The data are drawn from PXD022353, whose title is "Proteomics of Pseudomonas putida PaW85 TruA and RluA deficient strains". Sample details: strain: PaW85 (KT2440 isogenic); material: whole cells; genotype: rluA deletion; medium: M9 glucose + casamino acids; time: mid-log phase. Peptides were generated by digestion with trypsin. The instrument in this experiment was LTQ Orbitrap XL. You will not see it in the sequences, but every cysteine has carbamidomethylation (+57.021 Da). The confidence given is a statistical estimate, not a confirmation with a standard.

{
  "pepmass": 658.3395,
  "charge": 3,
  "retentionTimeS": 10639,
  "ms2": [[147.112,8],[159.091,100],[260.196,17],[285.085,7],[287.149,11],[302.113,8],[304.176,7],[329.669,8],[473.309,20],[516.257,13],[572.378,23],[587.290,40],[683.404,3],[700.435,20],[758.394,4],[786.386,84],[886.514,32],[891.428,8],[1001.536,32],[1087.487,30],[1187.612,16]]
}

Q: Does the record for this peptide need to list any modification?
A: Nope.

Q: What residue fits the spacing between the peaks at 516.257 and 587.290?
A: The gap comes to 71.033. The residue that fits is alanine (A), residue mass 71.037.

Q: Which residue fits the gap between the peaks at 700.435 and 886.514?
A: Measured gap 186.079 versus residue mass 186.079: a match to tryptophan (W).

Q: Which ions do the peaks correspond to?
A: y1 +K (147.112); y2 +I (260.196); y4 +NV (473.309); y5 +V (572.378); y6 +Q (700.435); y7 +W (886.514); y8 +D (1001.536); y9 +W (1187.612); b2 +FR (304.176); b4 +PD (516.257); b5 +A (587.290); b6²⁺ +A (329.669); b7 +Q (786.386); b9 +WD (1087.487); y6-NH3 (683.404); b2-NH3 (287.149); a7 (758.394); internal-WD (302.113); W immonium (159.091)

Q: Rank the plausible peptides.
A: FRPDAAQWDWQVNVIK - confident

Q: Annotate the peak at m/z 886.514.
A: The m/z 886.514 peak is y7, meaning the last 7 residues (WQVNVIK), charge 1+.

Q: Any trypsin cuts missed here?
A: Count: 0.

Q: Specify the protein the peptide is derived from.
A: Peptidase M48 domain-containing protein (PP_0759, Q88PT9), residues 99 to 114.

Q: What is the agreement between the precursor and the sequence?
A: The theoretical value, m/z 658.3391, yields a relative error of +0.6 ppm.